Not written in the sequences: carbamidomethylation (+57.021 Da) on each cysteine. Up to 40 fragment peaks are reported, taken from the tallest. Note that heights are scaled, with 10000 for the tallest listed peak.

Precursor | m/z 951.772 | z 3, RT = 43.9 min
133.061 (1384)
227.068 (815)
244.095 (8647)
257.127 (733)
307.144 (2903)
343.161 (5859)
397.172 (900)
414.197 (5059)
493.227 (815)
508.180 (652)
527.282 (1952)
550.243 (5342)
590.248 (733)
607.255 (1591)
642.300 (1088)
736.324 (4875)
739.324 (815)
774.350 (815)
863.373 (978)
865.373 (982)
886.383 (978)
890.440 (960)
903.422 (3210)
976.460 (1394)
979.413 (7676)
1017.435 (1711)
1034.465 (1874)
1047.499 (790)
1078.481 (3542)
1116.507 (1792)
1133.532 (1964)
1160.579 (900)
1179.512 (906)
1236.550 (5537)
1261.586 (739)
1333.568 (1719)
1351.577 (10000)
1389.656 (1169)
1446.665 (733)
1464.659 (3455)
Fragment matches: 227.068 -> b2-NH3, 244.095 -> b2, 257.127 -> internal QQ, 307.144 -> y2, 343.161 -> b3, 397.172 -> b4-NH3, 414.197 -> b4, 493.227 -> y3, 527.282 -> b5, 550.243 -> y4, 736.324 -> y5, 739.324 -> b7-NH3, 865.373 -> y6, 903.422 -> b8, 979.413 -> y7, 1017.435 -> b9-NH3, 1034.465 -> b9, 1078.481 -> y8, 1116.507 -> b10-NH3, 1133.532 -> b10, 1179.512 -> y9, 1236.550 -> y10, 1261.586 -> b11, 1333.568 -> y11-H2O, 1351.577 -> y11, 1389.656 -> b12, 1446.665 -> y12-H2O, 1464.659 -> y12
Best match: DQVAIDNFMVQQLDGTVNEWGWCK, 99%
Molecular formula: C125H185N33O40S2
Calculated mass: 2852.2898 Da
Cleavages seen: 19 of 23
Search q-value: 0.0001

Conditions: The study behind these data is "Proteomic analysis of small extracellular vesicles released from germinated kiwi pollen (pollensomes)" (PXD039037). Species of origin: Actinidia chinensis. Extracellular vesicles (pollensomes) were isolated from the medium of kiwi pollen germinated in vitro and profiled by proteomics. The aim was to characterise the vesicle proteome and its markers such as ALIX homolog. Cleaved with trypsin. Mass spectrometer used: TripleTOF 6600.